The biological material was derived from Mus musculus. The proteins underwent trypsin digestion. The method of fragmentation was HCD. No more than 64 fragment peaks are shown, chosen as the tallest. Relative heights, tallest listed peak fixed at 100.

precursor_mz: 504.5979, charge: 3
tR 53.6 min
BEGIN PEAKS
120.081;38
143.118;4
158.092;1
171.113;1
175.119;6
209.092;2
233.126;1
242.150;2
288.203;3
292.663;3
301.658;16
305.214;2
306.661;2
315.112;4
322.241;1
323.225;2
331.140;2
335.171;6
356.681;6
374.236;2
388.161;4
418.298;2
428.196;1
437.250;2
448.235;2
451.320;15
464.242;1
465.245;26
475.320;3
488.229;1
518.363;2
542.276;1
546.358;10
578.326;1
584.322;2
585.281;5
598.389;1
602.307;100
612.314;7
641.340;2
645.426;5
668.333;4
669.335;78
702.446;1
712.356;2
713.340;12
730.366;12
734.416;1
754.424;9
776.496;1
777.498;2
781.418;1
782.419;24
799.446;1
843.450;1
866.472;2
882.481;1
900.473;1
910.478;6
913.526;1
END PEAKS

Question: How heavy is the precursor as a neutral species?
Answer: In daltons, 1510.772, from (m/z − 1.00728) × 3.

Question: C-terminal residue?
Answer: Arginine [R].

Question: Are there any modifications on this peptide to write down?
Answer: Yes, it has a TMTpro tag on the N-terminus, carbamidomethylation on C1 and carbamidomethylation on C8.

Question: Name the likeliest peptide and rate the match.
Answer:
  (+304.21)-C(+57.02)FGLQPGC(+57.02)LR 99%

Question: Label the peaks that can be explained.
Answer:
immonium F	120.08
int(GL-CO)	143.12
y1-NH3+	158.09
int(GL)	171.11
y1+	175.12
int(LQ)	242.15
y2+	288.20
y5++	301.66
tag ion	305.21
int(PGC(+57.02))	315.11
int(PGC(+57.02)L)	428.20
a1+	437.25
y3+	448.24
b1+	465.25
y4-NH3+	488.23
a2+	584.32
y5-NH3+	585.28
y5+	602.31
b2+	612.31
a3+	641.34
b3+	669.34
y6-NH3+	713.34
y6+	730.37
a4+	754.42
b4+	782.42
y7+	843.45
a5+	882.48
y8+	900.47
b5+	910.48

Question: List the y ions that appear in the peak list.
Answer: y1, y2, y3, y5, y6, y7 and y8.

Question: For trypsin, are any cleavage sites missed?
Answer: None were missed.

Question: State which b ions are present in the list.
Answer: b1, b2, b3, b4 and b5.